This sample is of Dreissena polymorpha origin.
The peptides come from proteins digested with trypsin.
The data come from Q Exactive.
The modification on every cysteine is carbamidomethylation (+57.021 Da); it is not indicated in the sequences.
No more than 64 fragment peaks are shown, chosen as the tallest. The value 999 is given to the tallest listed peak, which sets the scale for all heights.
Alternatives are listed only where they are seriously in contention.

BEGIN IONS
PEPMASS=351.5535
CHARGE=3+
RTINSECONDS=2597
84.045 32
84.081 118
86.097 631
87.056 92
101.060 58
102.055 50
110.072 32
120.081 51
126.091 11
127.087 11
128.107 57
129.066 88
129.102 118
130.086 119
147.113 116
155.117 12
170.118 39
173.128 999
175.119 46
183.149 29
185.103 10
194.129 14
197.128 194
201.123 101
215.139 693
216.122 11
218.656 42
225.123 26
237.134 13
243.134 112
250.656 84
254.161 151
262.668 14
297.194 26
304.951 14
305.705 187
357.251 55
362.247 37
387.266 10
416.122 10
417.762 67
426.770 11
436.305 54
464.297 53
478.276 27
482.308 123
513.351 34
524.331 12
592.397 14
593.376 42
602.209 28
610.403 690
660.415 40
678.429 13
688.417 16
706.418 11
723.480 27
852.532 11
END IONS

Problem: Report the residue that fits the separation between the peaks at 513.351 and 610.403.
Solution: Here the gap is 97.052, a match for proline (P) with its residue mass of 97.053.

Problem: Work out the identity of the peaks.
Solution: 147.113 (y1); 357.251 (y3); 513.351 (y4); 610.403 (y5); 305.705 (y5²⁺); 723.480 (y6); 362.247 (y6²⁺); 852.532 (y7); 426.770 (y7²⁺); 201.123 (b2); 129.102 (y1-H2O); 130.086 (y1-NH3); 593.376 (y5-NH3); 297.194 (y5-NH3²⁺); 417.762 (y7-H2O²⁺); 173.128 (a2); 215.139 (int. LE-CO); 225.123 (int. LE-H2O); 243.134 (int. LE); 254.161 (int. PR); 464.297 (int. IPRP); 84.045 (imm(E-H2O)); 84.081 (imm(K-NH3)); 86.097 (imm(L/I)); 102.055 (imm(E))

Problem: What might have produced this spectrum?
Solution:
1. SLEIPRPIK, 0.99